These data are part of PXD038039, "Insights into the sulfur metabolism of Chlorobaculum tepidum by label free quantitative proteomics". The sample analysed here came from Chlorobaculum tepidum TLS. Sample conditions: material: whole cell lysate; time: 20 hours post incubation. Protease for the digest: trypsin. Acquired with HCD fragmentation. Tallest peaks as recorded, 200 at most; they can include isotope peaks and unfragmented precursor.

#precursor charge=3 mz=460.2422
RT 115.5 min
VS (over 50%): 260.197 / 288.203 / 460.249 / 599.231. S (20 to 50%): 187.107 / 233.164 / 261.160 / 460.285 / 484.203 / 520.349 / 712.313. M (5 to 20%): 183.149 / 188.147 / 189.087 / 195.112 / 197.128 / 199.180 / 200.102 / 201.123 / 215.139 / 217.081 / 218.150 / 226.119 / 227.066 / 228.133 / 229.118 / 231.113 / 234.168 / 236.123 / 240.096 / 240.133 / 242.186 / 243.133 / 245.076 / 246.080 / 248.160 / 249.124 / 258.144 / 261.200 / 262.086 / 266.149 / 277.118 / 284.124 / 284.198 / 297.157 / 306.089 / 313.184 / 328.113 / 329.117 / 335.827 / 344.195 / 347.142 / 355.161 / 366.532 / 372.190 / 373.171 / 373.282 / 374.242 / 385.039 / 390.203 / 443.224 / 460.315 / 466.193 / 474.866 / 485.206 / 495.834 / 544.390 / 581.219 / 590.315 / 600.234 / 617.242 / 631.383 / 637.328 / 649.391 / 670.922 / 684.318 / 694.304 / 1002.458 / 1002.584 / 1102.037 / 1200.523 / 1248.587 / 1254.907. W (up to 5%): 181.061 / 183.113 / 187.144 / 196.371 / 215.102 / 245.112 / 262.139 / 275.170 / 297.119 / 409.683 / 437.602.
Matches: {"EDKEDLEFILK": "firm"}
PTMs: none
Elemental formula: C62H99N13O22
Theoretical neutral mass: 1377.7028 Da
Error: +1.5 ppm
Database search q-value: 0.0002
Taxon: Chlorobaculum tepidum
Precursor neutral mass: 1377.705 Da
Identified fragments: {"187.144": "y3²⁺", "217.081": "a2", "227.066": "b2-H2O", "242.186": "y2-H2O", "245.076": "b2", "260.197": "y2", "261.200": "y2 isotope", "355.161": "b3-H2O", "372.190": "LEF-H2O internal", "373.171": "b3", "373.282": "y3", "374.242": "FIL internal", "390.203": "LEF internal", "484.203": "b4-H2O", "485.206": "b4-H2O isotope", "520.349": "y4", "599.231": "b5-H2O", "600.234": "b5-H2O isotope", "617.242": "b5", "631.383": "y5-H2O", "649.391": "y5", "712.313": "b6-H2O"}